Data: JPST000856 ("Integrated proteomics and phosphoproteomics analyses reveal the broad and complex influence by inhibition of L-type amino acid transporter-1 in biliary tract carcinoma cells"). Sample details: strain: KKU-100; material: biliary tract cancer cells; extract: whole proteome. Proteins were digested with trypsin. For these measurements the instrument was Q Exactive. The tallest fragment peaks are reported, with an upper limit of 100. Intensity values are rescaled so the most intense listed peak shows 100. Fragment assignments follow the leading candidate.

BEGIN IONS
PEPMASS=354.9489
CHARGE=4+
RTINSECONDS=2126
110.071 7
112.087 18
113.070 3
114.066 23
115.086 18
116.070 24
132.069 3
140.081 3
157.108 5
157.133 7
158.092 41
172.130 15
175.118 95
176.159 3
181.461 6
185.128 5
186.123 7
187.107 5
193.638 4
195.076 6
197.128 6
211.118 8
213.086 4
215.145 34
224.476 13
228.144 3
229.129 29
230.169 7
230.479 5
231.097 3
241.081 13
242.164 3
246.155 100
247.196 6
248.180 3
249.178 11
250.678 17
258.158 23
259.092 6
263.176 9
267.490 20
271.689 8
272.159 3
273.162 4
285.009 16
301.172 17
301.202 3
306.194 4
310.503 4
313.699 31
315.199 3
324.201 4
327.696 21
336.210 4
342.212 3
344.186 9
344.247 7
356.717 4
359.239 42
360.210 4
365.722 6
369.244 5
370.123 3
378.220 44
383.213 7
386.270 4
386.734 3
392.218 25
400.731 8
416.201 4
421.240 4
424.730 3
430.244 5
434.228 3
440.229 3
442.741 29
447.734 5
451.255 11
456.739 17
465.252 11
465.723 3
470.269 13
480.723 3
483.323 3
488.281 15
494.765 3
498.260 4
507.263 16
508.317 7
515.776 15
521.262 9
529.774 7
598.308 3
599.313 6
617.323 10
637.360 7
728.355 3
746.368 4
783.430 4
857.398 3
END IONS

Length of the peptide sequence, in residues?
9 residues.

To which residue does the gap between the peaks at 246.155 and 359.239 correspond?
A difference of 113.084 is observed; it matches leucine or isoleucine (L/I), residue mass 113.084.

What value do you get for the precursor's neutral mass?
1415.766 Da, the result of (m/z minus 1.00728) times 4.

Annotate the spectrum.
175.12: y1 +R
246.16: y2 +A
359.24: y3 +L
488.28: y4 +E
617.32: y5 +E
746.37: y6 +E
386.27: b1 +[+229.1629]-R
193.64: b1^2
271.69: b2^2 +R
181.46: b2^3
336.21: b3^2 +E
224.48: b3^3
400.73: b4^2 +E
267.49: b4^3
465.25: b5^2 +E
310.50: b5^3
529.77: b6^2 +E
157.11: y1-H2O
158.09: y1-NH3
228.14: y2-H2O
229.13: y2-NH3
342.21: y3-NH3
470.27: y4-H2O
599.31: y5-H2O
728.36: y6-H2O
857.40: y7-H2O
263.18: b2-NH3^2
327.70: b3-NH3^2
783.43: b4-NH3
392.22: b4-NH3^2
456.74: b5-NH3^2
521.26: b6-NH3^2
157.13: int. LA-CO
185.13: int. LA
231.10: int. EE-CO
241.08: int. EE-H2O
259.09: int. EE
112.09: immonium R-NH3
230.17: tag ion

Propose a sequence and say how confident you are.
[+229.1629]-RREEEELAR
Posterior probability: 0.99

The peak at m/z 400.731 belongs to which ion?
The peak at m/z 400.731 is assigned to b4^2, which represents the first 4 residues (RREE), charge 2+.

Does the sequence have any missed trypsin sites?
2, on the C-terminal side of R1 and R2.

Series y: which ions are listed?
y1, y2, y3, y4, y5 and y6.